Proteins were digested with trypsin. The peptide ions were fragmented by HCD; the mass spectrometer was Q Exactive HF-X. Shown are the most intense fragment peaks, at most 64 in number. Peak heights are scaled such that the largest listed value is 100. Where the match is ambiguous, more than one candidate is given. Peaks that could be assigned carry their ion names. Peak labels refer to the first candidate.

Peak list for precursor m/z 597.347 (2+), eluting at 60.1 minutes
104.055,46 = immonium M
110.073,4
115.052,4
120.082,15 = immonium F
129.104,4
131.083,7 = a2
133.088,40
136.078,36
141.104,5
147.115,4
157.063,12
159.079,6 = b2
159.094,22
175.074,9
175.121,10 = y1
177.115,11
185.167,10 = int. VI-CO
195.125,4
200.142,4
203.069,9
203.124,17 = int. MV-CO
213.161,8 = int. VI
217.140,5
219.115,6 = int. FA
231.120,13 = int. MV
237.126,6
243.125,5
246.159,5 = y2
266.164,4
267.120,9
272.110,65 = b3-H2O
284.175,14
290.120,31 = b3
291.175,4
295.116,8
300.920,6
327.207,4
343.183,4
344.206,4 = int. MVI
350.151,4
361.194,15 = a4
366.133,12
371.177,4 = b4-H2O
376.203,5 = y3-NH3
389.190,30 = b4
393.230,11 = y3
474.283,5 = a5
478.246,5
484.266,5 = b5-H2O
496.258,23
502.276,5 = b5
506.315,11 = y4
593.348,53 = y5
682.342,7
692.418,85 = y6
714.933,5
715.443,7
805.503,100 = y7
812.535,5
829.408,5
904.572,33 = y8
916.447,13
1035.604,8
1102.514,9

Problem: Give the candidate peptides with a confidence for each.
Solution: GTMVIVSIFAR, probability 99%

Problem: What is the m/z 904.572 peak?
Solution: mz=904.572; ion=y8; description=the last 8 residues (VIVSIFAR), charge 1+

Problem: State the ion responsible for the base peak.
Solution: m/z 805.503 is y7: the last 7 residues (IVSIFAR), charge 1+.